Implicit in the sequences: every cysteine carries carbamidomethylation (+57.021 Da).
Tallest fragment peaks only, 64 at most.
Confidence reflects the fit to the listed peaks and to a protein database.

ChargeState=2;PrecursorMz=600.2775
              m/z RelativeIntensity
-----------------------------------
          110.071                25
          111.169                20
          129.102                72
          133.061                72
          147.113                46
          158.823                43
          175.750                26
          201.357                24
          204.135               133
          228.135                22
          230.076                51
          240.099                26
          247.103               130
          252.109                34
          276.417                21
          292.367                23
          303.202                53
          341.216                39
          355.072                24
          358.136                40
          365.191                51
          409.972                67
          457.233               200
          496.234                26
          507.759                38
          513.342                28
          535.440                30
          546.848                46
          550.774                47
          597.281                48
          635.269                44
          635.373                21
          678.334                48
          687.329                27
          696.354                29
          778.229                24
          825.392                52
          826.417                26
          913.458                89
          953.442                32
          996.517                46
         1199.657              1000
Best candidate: HNLMTVEQNN
P(correct): 99%
Competing matches: -
PTMs: none | Formula: C48H78N16O18S | Calculated mass: 1198.5401 Da | Bonds covered: 8 of 9 | Protein's organism: Homo sapiens | Neutral mass: 1198.540 Da | Stretches of unproven order: H1-N2
What each peak is: 247.10 is y2; 133.06 is y1; 825.39 is b7; 365.19 is b3; 230.08 is y2-NH3; 597.28 is b5; 678.33 is b6-H2O; 358.14 is y3-NH3; 252.11 is b2; 953.44 is b8; 696.35 is b6; 496.23 is b4; 110.07 is Imm-H

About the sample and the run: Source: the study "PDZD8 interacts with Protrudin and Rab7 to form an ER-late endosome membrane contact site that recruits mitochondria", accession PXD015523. The analysed material came from Homo sapiens. Conditions of this sample: strain: HCT116; material: cells; treatment: DSP crosslinking; extract: immunoprecipitation, on-bead tryptic digest. The proteins underwent trypsin digestion. Which instrument? Q Exactive Plus. Peaks come from MaxQuant's processed lists, in which most multiply charged fragments are given as 1+.